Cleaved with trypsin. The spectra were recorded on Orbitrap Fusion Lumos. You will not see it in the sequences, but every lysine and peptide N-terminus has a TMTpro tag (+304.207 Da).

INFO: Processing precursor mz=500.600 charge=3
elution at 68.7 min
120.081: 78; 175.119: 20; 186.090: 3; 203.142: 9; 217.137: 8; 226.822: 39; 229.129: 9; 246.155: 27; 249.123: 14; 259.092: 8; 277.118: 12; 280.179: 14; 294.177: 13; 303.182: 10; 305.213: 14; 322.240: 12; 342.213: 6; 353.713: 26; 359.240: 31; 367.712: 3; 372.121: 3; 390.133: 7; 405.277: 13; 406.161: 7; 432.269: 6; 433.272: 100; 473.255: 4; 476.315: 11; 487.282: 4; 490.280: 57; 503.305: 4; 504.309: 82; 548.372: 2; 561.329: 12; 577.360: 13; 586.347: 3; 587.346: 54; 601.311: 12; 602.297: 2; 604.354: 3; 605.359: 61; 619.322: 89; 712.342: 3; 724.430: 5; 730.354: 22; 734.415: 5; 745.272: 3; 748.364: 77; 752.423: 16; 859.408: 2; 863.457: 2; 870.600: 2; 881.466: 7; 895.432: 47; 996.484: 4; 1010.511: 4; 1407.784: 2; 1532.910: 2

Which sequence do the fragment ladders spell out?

Precursor: m/z 500.600; charge: 3+; neutral mass: 1498.778 Da.

Take water plus a proton (19.018) as the start and read the y series from the C-terminus:
y1 175.119: +156.101 = R
y2 246.155: +71.036 = A
y3 359.240: +113.085 = L/I
y4 490.280: +131.040 = M
y5 619.322: +129.042 = E
y6 748.364: +129.042 = E
y7 895.432: +147.068 = F
y8 996.484: +101.052 = T
End of the y ladder to MH+: 503.30 = tentatively A + Q, after taking off the terminal +304.21, order unknown

b ladder from the N-terminus, baseline proton = 1.007:
b1 433.272: +432.265 = Q with the terminal +304.21
b2 504.309: +71.037 = A
b3 605.359: +101.050 = T
b4 752.423: +147.064 = F
b5 881.466: +129.043 = E
b6 1010.511: +129.045 = E

The peptide comes out as QATFEEMIAR, calculated mass 1498.777 Da. The steps do not tell L from I, so the letters chosen there are not shown by the ladders.

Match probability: 0.99
Assigned peaks: 120.08 = immonium F, 175.12 = y(1), 229.13 = y(2)-NH3, 246.16 = y(2), 249.12 = internal TF, 259.09 = internal EE, 277.12 = internal FE, 305.21 = intact tag, 342.21 = y(3)-NH3, 359.24 = y(3), 372.12 = internal EEM-H2O, 390.13 = internal EEM, 405.28 = a(1), 406.16 = internal FEE, 433.27 = b(1), 473.26 = y(4)-NH3, 476.32 = a(2), 487.28 = b(2)-NH3, 490.28 = y(4), 504.31 = b(2), 577.36 = a(3), 587.35 = b(3)-H2O, 601.31 = y(5)-H2O, 602.30 = y(5)-NH3, 605.36 = b(3), 619.32 = y(5), 724.43 = a(4), 730.35 = y(6)-H2O, 734.42 = b(4)-H2O, 748.36 = y(6), 752.42 = b(4), 863.46 = b(5)-H2O, 881.47 = b(5), 895.43 = y(7), 996.48 = y(8), 1010.51 = b(6)